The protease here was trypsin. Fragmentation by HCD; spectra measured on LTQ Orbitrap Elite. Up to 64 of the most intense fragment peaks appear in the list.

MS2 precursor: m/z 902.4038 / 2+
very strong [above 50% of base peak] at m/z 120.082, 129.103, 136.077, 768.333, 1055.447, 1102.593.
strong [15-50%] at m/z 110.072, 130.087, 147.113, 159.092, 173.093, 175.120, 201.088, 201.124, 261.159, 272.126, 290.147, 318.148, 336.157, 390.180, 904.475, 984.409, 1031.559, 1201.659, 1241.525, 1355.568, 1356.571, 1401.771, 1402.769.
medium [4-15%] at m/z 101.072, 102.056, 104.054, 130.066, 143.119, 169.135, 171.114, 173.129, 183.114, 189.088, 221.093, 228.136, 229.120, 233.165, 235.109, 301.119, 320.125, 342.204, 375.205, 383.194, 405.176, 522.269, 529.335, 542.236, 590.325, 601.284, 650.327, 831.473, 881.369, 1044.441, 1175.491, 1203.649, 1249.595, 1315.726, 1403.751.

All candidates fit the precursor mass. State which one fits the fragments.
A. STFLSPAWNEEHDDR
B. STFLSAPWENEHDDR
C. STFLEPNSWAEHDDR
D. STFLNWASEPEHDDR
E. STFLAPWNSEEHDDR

Candidate D.

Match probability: 0.99
Fragment annotation: E immonium at 102.056 | H immonium at 110.072 | F immonium at 120.082 | W immonium at 159.092 | y_1 at 175.120 | b_2 at 189.088 | y_2 at 290.147 | b_3-18 at 318.148 | b_3 at 336.157 | internal FLN at 375.205 | y_3 at 405.176 | y_4 at 542.236 | y_6 at 768.333 | y_8 at 984.409 | y_9 at 1055.447 | y_10 at 1241.525 | y_11 at 1355.568 | y_11 iso1 at 1356.571